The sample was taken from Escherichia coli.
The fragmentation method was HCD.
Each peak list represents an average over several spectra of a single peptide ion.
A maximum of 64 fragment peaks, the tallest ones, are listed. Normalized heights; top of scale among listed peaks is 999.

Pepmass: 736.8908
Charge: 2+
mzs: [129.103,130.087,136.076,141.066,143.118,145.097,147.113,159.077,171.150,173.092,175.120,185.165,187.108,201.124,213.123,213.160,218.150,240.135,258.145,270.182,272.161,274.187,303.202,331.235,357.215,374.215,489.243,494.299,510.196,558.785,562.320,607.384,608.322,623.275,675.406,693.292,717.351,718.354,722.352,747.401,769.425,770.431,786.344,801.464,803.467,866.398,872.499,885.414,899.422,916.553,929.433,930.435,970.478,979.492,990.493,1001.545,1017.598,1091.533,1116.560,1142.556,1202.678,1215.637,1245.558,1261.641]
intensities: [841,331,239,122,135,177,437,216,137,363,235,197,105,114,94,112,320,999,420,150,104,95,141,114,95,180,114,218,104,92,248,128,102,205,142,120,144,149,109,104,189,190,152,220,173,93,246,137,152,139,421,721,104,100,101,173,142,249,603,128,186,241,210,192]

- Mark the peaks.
  240.135: b(3)-H2O+; 129.103: y(1)-H2O+; 1116.560: y(10)+; 147.113: y(1)+; 258.145: b(3)+; 130.087: y(1)-NH3+; 218.150: y(2)+; 872.499: y(8)+; 1215.637: y(11)+; 136.076: Y immonium; 801.464: y(7)+; 494.299: y(4)+; 159.077: b(2)+; 1001.545: y(9)+; 607.384: y(5)+; 1142.556: b(11)+; 141.066: b(2)-H2O+; 201.124: y(2)-NH3+; 331.235: y(3)+; 187.108: int(SV); 608.322: y(11)++; 979.492: b(10)+; 357.215: b(4)+; 866.398: b(9)+; 558.785: y(10)++

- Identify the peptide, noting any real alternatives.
  ASVVDEAGHLYIAK 0.99